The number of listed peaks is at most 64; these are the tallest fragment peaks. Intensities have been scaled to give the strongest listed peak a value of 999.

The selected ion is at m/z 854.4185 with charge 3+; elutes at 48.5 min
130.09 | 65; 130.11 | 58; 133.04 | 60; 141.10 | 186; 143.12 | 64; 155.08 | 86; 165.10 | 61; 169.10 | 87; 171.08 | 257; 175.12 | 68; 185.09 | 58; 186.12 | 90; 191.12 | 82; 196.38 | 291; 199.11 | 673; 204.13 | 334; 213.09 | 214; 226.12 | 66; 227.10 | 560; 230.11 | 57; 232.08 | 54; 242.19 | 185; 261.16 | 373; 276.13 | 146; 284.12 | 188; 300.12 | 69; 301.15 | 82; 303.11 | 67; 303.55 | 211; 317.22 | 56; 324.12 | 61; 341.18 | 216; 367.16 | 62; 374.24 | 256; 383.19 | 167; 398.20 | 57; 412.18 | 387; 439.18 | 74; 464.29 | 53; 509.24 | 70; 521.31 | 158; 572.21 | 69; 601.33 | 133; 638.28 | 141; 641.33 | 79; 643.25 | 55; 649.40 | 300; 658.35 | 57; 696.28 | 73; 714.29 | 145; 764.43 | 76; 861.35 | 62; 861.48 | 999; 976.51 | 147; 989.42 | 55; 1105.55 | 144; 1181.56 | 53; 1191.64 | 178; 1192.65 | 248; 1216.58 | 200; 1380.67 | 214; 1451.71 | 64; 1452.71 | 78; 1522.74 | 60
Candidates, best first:
1) LKPEPDAQC[+57.0215]AAFQEDPDKFLGK[+57.0215] | low, 50%
2) LKPEPDAQC[+57.0215]AAFQEDPDK[+57.0215]FLGK | very low, 20%
3) anything else | very low, 30%
The doubt is over which residue is modified.
Observed mass: 2560.234 Da
Annotation, taking the likeliest candidate:
| m/z | ion |
|---|---|
| 133.04 | immonium C(cam) |
| 186.12 | y_1-H2O |
| 204.13 | y_1 |
| 242.19 | b_2 |
| 261.16 | y_2 |
| 284.12 | internal-PDA |
| 303.11 | internal-C[+57.0215]AA |
| 341.18 | internal-PDK |
| 374.24 | y_3 |
| 412.18 | internal-PDAQ |
| 439.18 | internal-PEPD |
| 521.31 | y_4 |
| 572.21 | internal-PDAQC[+57.0215] |
| 601.33 | internal-PDKFL |
| 638.28 | internal-PEPDAQ |
| 643.25 | internal-PDAQC[+57.0215]A |
| 649.40 | y_5 |
| 658.35 | internal-PDKFLG |
| 764.43 | y_6 |
| 861.48 | y_7 |
| 976.51 | y_8 |
| 1105.55 | y_9 |
| 1181.56 | b_11 |
| 1216.58 | y_10-NH3 |
| 1380.67 | y_11 |
| 1451.71 | y_12 |
| 1452.71 | y_12 M+1 |
| 1522.74 | y_13 |

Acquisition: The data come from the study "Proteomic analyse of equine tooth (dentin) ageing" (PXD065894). Organism of origin: Equus caballus. Conditions of this sample: material: dentin. The proteins were cleaved with trypsin. Measured on Q Exactive HF.